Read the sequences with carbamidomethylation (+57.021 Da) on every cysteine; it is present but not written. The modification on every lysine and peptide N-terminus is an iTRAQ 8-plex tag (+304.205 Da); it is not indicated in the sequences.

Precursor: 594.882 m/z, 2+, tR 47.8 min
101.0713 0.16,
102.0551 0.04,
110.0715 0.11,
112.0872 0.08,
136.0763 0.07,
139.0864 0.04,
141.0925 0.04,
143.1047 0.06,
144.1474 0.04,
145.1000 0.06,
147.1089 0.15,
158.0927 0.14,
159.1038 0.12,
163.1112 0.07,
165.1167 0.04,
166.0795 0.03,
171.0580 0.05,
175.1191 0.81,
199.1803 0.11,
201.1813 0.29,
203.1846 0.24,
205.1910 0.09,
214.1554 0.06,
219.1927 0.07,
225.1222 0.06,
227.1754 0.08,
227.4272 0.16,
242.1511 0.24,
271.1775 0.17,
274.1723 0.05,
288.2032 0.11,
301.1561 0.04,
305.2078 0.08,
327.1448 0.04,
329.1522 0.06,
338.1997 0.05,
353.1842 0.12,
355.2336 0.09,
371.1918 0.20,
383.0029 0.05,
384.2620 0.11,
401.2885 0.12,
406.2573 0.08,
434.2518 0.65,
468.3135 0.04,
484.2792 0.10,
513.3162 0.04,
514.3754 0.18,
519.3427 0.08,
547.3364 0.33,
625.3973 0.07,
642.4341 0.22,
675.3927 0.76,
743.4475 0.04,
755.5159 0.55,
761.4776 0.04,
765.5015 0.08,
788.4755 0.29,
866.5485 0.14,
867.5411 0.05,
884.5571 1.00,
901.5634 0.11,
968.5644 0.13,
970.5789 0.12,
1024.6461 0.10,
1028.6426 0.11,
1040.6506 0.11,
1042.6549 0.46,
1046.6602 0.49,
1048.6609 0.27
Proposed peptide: EIQILLR (almost certain)
Modified residues: only the fixed ones | Elemental formula: C47[13C]7H97N14[15N]O14 | Backbone bonds with an ion: 6 of 6 | Order not fixed by the main ion series: none
Assigned peaks: imm. Q at 101.07; imm. E at 102.06; imm. R-NH3 at 112.09; y1-NH3 at 158.09; y1 at 175.12; int(IL-CO) at 199.18; int(IQ-CO) at 214.16; int(IL) at 227.18; int(IQ) at 242.15; y2-NH3 at 271.18; y2 at 288.20; int(IQI) at 355.23; y3-NH3 at 384.26; y3 at 401.29; a1 at 406.26; b1 at 434.25; y4 at 514.38; a2 at 519.34; b2 at 547.34; y5-NH3 at 625.40; y5 at 642.43; b3 at 675.39; y6 at 755.52; b4 at 788.48; b5-NH3 at 884.56; b5 at 901.56

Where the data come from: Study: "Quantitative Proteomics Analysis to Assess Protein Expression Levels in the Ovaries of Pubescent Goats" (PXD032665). The sample was obtained from Capra hircus. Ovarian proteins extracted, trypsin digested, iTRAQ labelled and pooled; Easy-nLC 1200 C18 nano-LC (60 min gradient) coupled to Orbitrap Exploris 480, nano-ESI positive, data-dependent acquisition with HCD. The sample: strain: Anhui white goat; material: ovary; itraq mix: prepubertal and pubertal ovaries. Digestion enzyme: trypsin.